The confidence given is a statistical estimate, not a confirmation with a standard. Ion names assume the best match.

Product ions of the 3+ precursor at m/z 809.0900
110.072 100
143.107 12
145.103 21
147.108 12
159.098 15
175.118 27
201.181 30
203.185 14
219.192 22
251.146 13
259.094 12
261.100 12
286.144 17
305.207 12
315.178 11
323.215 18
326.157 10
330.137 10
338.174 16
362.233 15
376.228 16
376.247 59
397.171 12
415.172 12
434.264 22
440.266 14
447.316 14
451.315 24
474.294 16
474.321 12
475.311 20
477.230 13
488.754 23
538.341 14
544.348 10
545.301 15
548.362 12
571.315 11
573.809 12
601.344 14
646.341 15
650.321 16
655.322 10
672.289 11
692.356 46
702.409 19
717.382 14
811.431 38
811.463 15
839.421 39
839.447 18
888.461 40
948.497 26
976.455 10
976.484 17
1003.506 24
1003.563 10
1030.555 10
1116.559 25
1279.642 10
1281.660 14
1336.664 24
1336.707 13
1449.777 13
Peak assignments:
ion	m/z
y1 +R	175.12
y4 +LVS	474.29
y6 +VE	702.41
y8 +GE	888.46
y9 +D	1003.51
y11 +YL	1279.64
y12 +G	1336.66
y13 +L	1449.78
b1 +[+304.2054]-A	376.25
b2 +V	475.31
b4 +C[+57.0215]G	692.36
b5 +F	839.45
b6 +H	976.48
b6²⁺	488.75
b7²⁺ +L	545.30
b8²⁺ +G	573.81
b9²⁺ +Y	655.32
b9-H2O²⁺	646.34
a2	447.32
a6	948.50
imm H	110.07
Rank 1: [+304.2054]-AVC[+57.0215]GFHLGYLDGEVELVSR (confidence 0.99)
Chemical formula: C101[13C]7H169N28[15N]O32S; Mass error: +2.8 ppm; Source protein: Synaptic vesicle membrane protein VAT-1 homolog (Vat1, Q3MIE4); Protein positions: 333-351; Taxon: Rattus norvegicus; Order not fixed by the main ion series: C3-G4, G12-E13, V14-E15, L16-S18

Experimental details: Sample source (organism): Rattus norvegicus. Experimental condition: strain: Sprague-Dawley; material: whole brain tissue; time: 24 h after surgery; mixed groups: cecal ligation and puncture sepsis and sham surgery. Enzyme: trypsin. Instrument: TripleTOF 5600.